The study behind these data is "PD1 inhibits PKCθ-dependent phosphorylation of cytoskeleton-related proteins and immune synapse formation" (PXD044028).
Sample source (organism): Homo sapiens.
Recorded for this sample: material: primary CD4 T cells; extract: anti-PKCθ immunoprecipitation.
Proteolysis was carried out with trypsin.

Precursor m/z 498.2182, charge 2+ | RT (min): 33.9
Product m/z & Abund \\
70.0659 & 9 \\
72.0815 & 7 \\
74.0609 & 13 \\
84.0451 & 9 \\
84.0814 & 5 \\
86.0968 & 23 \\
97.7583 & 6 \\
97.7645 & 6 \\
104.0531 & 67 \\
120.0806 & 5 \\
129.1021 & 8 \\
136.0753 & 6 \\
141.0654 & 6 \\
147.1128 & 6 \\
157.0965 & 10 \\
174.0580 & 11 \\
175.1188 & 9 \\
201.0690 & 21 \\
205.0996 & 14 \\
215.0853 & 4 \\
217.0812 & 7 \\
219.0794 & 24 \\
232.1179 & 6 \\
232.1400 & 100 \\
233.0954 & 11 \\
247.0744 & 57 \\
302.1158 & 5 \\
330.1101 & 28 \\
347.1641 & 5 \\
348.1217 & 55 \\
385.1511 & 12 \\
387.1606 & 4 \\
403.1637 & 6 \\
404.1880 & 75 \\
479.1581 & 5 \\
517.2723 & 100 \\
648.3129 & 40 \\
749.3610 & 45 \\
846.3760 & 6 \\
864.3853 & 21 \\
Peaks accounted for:
y5: 517.2723
y2: 232.1400
y4: 404.1880
immonium M: 104.0531
b2: 247.0744
b3: 348.1217
y7: 749.3610
y6: 648.3129
b3-H2O: 330.1101
a2: 219.0794
immonium L/I: 86.0968
y8: 864.3853
TM-CO internal: 205.0996
immonium T: 74.0609
TM internal: 233.0954
y1: 175.1188
DT internal: 217.0812
y8-H2O: 846.3760
b4: 479.1581
y3: 347.1641
y4-NH3: 387.1606
TM-H2O internal: 215.0853
ID: MDTMIGDGR - confident
Mods: none | Chemical formula: C38H66N12O15S2 | Share of listed intensity explained: 83% | Bond coverage: 8 of 8 | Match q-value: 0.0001 | Neutral mass: 994.422 Da